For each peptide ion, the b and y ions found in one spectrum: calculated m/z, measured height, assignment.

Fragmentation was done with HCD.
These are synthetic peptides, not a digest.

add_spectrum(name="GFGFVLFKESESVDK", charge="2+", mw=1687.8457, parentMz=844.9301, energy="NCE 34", peaks=[(147.1128, 73, "y1"), (205.0972, 61, "b2"), (262.1186, 100, "b3"), (262.1397, 63, "y2"), (409.1870, 42, "b4"), (448.2402, 37, "y4"), (664.3148, 51, "y6"), (793.3574, 34, "y7"), (1068.5208, 57, "y9"), (1181.6049, 35, "y10")])

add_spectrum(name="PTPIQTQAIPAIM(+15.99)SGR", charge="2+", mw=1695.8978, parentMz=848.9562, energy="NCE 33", peaks=[(175.1190, 21, "y1"), (199.1077, 15, "b2"), (296.1605, 5, "b3"), (319.1725, 3, "y3"), (409.2445, 9, "b4"), (466.2079, 5, "y4"), (537.3031, 6, "b5"), (638.3508, 3, "b6"), (747.3818, 100, "y7"), (749.9059, 10, "y14²⁺"), (800.4298, 4, "y15²⁺"), (837.4465, 5, "b8"), (860.4658, 20, "y8"), (931.5030, 33, "y9"), (950.5306, 5, "b9"), (1059.5615, 20, "y10"), (1160.6093, 37, "y11"), (1288.6678, 24, "y12"), (1401.7518, 5, "y13"), (1498.8046, 7, "y14")])

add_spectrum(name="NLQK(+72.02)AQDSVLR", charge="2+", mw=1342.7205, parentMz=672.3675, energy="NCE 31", peaks=[(175.1190, 21, "y1"), (228.1343, 34, "b2"), (288.2030, 13, "y2"), (356.1928, 39, "b3"), (359.1981, 1, "y6²⁺"), (378.2060, 1, "b6²⁺"), (387.2714, 7, "y3"), (394.7167, 1, "y7²⁺"), (474.3035, 30, "y4"), (494.7747, 4, "y8²⁺"), (556.3090, 13, "b4"), (558.8040, 13, "y9²⁺"), (585.3117, 1, "b10²⁺"), (589.3304, 27, "y5"), (615.3461, 4, "y10²⁺"), (627.3461, 3, "b5"), (717.3890, 45, "y6"), (755.4046, 1, "b6"), (788.4261, 100, "y7"), (870.4316, 1, "b7"), (957.4636, 1, "b8"), (988.5422, 76, "y8"), (1116.6007, 54, "y9"), (1229.6848, 1, "y10")])

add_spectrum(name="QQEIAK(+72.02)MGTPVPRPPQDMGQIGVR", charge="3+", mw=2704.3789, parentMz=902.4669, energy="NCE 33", peaks=[(175.1190, 24, "y1"), (257.1244, 10, "b2"), (386.1670, 13, "b3"), (599.3058, 5, "y11²⁺"), (629.3729, 8, "y6"), (725.8828, 18, "y13²⁺"), (760.4134, 29, "y7"), (803.4245, 11, "b14²⁺"), (823.9434, 61, "y15²⁺"), (874.4672, 12, "y16²⁺"), (902.9780, 100, "y17²⁺"), (958.4662, 5, "b8"), (968.4982, 70, "y18²⁺"), (1068.5563, 42, "y19²⁺"), (1104.0748, 68, "y20²⁺"), (1160.6168, 22, "y21²⁺"), (1197.6045, 14, "y11"), (1216.6067, 9, "b22²⁺"), (1225.1382, 26, "y22²⁺")])

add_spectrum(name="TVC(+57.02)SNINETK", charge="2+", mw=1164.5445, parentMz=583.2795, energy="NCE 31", peaks=[(147.1128, 73, "y1"), (201.1234, 100, "b2"), (248.1605, 37, "y2"), (361.1540, 8, "b3"), (377.2031, 17, "y3"), (483.2215, 49, "y8²⁺"), (491.2460, 48, "y4"), (604.3301, 16, "y5"), (718.3730, 37, "y6"), (789.3560, 1, "b7"), (805.4050, 84, "y7"), (965.4357, 95, "y8")])

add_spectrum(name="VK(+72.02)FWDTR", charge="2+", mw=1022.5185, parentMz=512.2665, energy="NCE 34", peaks=[(175.1190, 21, "y1"), (276.1666, 93, "y2"), (300.1918, 27, "b2"), (391.1936, 8, "y3"), (447.2602, 4, "b3"), (462.7323, 3, "y6²⁺"), (577.2729, 27, "y4"), (724.3413, 100, "y5"), (924.4574, 27, "y6")])

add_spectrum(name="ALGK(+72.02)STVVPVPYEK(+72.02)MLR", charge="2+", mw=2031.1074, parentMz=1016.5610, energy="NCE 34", peaks=[(175.1190, 10, "y1"), (185.1284, 5, "b2"), (242.1499, 8, "b3"), (442.2660, 7, "b4"), (619.3596, 4, "y4"), (729.4141, 3, "b7"), (1008.5182, 20, "y7"), (1204.6394, 100, "y9"), (1303.7079, 35, "y10"), (1402.7762, 11, "y11"), (1503.8240, 10, "y12"), (1590.8560, 18, "y13")])

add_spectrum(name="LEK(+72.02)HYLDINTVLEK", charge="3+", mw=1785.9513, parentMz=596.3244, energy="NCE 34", peaks=[(147.1128, 69, "y1"), (243.1339, 41, "b2"), (276.1554, 41, "y2"), (389.2395, 80, "y3"), (443.2500, 27, "b3"), (486.2453, 52, "b7²⁺"), (488.3079, 37, "y4"), (580.3090, 75, "b4"), (589.3555, 52, "y5"), (599.8088, 8, "b9²⁺"), (672.8615, 12, "y11²⁺"), (703.3985, 78, "y6"), (743.3723, 52, "b5"), (772.9196, 8, "y12²⁺"), (816.4825, 24, "y7"), (837.4409, 11, "y13²⁺"), (856.4564, 20, "b6"), (931.5095, 33, "y8"), (971.4833, 100, "b7"), (1044.5935, 21, "y9"), (1084.5674, 19, "b8"), (1198.6102, 8, "b9"), (1207.6569, 16, "y10")])